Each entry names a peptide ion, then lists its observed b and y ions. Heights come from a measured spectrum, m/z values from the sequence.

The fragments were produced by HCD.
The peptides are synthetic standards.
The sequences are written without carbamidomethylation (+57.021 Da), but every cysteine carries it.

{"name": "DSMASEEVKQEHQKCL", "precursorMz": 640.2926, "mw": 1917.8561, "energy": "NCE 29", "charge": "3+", "peak_mz": [1070.541, 942.446, 902.422, 858.906, 814.388, 814.373, 793.386, 757.867, 714.351, 685.345, 649.830, 585.308, 548.286, 535.774, 420.228, 405.144, 334.107, 292.133, 203.066, 132.102], "height": [5.6, 3.6, 3.4, 35.8, 3.6, 3.6, 100.0, 83.5, 17.7, 6.4, 9.3, 10.5, 7.1, 4.8, 8.5, 8.4, 12.2, 13.2, 21.8, 2.3], "annotation": ["y8", "y7", "y15++", "y14++", "y6", "b14++", "y13++", "y12++", "y11++", "y5", "y10++", "y9++", "y4", "y8++", "y3", "b4", "b3", "y2", "b2", "y1"]}

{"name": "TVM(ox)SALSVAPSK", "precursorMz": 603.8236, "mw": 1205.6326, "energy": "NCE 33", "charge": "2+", "peak_mz": [1006.524, 859.488, 772.456, 701.419, 619.312, 588.335, 553.300, 506.228, 503.766, 501.303, 435.191, 402.235, 351.213, 348.159, 331.198, 234.145, 201.123, 147.113], "height": [48.2, 54.2, 26.4, 39.6, 1.7, 42.7, 1.0, 6.3, 5.7, 12.7, 2.7, 51.7, 1.0, 11.2, 100.0, 11.5, 39.0, 10.5], "annotation": ["y10", "y9", "y8", "y7", "b6", "y6", "y11++", "b5", "y10++", "y5", "b4", "y4", "y7++", "b3", "y3", "y2", "b2", "y1"]}

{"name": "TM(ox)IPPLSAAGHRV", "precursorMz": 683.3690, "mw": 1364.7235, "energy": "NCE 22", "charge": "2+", "peak_mz": [1117.648, 1092.551, 1004.564, 907.511, 898.470, 827.433, 697.374, 669.364, 624.830, 610.342, 559.327, 539.305, 502.785, 468.268, 459.227, 454.259, 362.174, 274.187, 249.090], "height": [10.2, 1.1, 77.1, 7.6, 1.6, 1.3, 7.1, 3.2, 5.1, 2.6, 15.6, 2.6, 100.0, 2.6, 2.1, 1.2, 42.5, 1.7, 46.9], "annotation": ["y11", "b11", "y10", "y9", "b9", "b8", "y7", "b6", "b12++", "y6", "y11++", "y5", "y10++", "y4", "b4", "y9++", "b3", "y2", "b2"]}

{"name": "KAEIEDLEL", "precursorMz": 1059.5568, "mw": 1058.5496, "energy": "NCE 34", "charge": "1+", "peak_mz": [928.462, 799.420, 686.336, 571.309, 442.266, 329.182, 200.139, 132.102], "height": [12.9, 14.0, 31.0, 13.2, 23.6, 100.0, 5.1, 15.3], "annotation": ["b8", "b7", "b6", "b5", "b4", "b3", "b2", "y1"]}

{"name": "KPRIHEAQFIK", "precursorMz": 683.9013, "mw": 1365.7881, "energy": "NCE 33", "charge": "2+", "peak_mz": [1238.700, 1220.690, 1141.648, 1107.606, 985.547, 960.537, 872.462, 832.479, 761.442, 735.404, 632.399, 619.854, 610.849, 606.361, 571.327, 554.307, 535.324, 495.340, 480.772, 416.743, 407.265, 382.256, 381.224, 260.197, 226.155, 147.113], "height": [4.1, 11.0, 1.3, 19.6, 2.1, 20.4, 2.8, 13.0, 13.2, 4.2, 7.5, 10.6, 54.5, 7.1, 4.1, 100.0, 3.4, 2.9, 85.1, 10.1, 14.9, 4.4, 2.4, 23.1, 1.8, 30.0], "annotation": ["y10", "b10", "y9", "b9", "y8", "b8", "y7", "b7", "b6", "y6", "b5", "y10++", "b10++", "y5", "y9++", "b9++", "y4", "b4", "b8++", "b7++", "y3", "b3", "b6++", "y2", "b2", "y1"]}

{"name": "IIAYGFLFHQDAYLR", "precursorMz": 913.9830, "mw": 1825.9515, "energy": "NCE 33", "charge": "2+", "peak_mz": [1713.875, 1652.847, 1600.791, 1539.763, 1529.754, 1376.700, 1366.690, 1309.669, 1305.663, 1190.636, 1162.600, 1062.577, 1049.516, 925.518, 902.448, 857.441, 800.899, 778.450, 770.385, 765.389, 765.380, 683.849, 665.366, 655.338, 637.330, 581.804, 525.262, 522.303, 518.297, 461.276, 451.728, 451.266, 298.213, 288.203, 227.175, 175.119], "height": [1.6, 1.1, 34.8, 2.0, 22.6, 1.7, 53.8, 17.9, 5.1, 2.0, 43.5, 4.1, 76.7, 2.3, 78.5, 16.6, 65.4, 4.2, 0.6, 93.5, 93.5, 35.4, 16.9, 16.3, 23.1, 12.6, 12.7, 64.0, 5.7, 2.8, 18.8, 11.1, 71.4, 10.3, 100.0, 27.5], "annotation": ["y14", "b14", "y13", "b13", "y12", "b12", "y11", "y10", "b11", "b10", "y9", "b9", "y8", "b8", "y7", "y14++", "y13++", "b7", "b13++", "y6", "y12++", "y11++", "b6", "y10++", "y5", "y9++", "y8++", "y4", "b5", "b4", "y7++", "y3", "b3", "y2", "b2", "y1"]}

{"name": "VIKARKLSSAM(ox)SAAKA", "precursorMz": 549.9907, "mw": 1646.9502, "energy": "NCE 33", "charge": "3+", "peak_mz": [839.393, 809.572, 774.948, 752.361, 718.406, 715.911, 680.392, 665.329, 654.359, 644.874, 618.840, 601.358, 594.292, 527.840, 448.806, 447.256, 405.290, 376.684, 289.187, 218.150, 213.160], "height": [5.4, 2.5, 19.4, 6.1, 100.0, 48.7, 23.9, 3.1, 19.7, 10.0, 6.8, 6.2, 4.4, 4.1, 4.7, 3.1, 10.0, 2.3, 5.8, 23.0, 15.8], "annotation": ["y9", "b7", "y15++", "y8", "y14++", "b14++", "b13++", "y7", "y13++", "b12++", "y12++", "b11++", "y6", "b10++", "b8++", "y5", "b7++", "y8++", "y3", "y2", "b2"]}

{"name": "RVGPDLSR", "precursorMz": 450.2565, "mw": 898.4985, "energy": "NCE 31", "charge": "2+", "peak_mz": [743.405, 725.394, 644.336, 638.362, 587.315, 525.278, 490.262, 410.251, 375.235, 372.206, 363.201, 322.672, 319.685, 313.198, 294.161, 263.143, 262.151, 256.177, 175.119], "height": [30.0, 18.4, 26.3, 19.1, 3.9, 100.0, 1.9, 2.1, 87.1, 0.6, 1.8, 0.9, 0.6, 3.1, 1.3, 0.5, 2.7, 3.3, 38.2], "annotation": ["y7", "b7", "y6", "b6", "y5", "b5", "y4", "b4", "y3", "y7++", "b7++", "y6++", "b6++", "b3", "y5++", "b5++", "y2", "b2", "y1"]}

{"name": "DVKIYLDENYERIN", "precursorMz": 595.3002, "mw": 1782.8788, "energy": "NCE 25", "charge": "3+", "peak_mz": [1090.542, 1052.464, 976.499, 937.437, 847.456, 834.933, 826.420, 808.395, 785.399, 769.878, 732.429, 694.352, 664.810, 627.306, 619.345, 583.278, 545.774, 531.289, 526.736, 488.753, 469.222, 456.282, 424.232, 404.701, 402.246, 366.718, 347.680, 343.198, 310.176, 246.145, 215.103, 133.061], "height": [19.2, 5.9, 17.2, 6.7, 34.2, 0.9, 12.5, 36.6, 14.2, 18.2, 25.2, 68.0, 1.9, 8.2, 47.8, 2.2, 4.3, 100.0, 1.9, 6.9, 3.8, 23.5, 13.0, 13.0, 37.5, 2.9, 21.5, 7.0, 1.1, 9.2, 24.3, 41.7], "annotation": ["b9", "y8", "b8", "y7", "b7", "y13++", "b13++", "y6", "y12++", "b12++", "b6", "y5", "y10++", "b10++", "b5", "y9++", "b9++", "y4", "y8++", "b8++", "y7++", "b4", "b7++", "y6++", "y3", "b6++", "y5++", "b3", "b5++", "y2", "b2", "y1"]}

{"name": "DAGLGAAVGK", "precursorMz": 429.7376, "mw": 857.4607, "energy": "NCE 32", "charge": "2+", "peak_mz": [672.404, 615.382, 502.298, 445.277, 374.240, 357.177, 308.195, 303.203, 244.093, 204.134, 187.071, 147.113], "height": [66.2, 14.9, 100.0, 6.4, 16.4, 4.3, 2.9, 25.0, 69.5, 39.0, 64.2, 25.5], "annotation": ["y8", "y7", "y6", "y5", "y4", "b4", "y7++", "y3", "b3", "y2", "b2", "y1"]}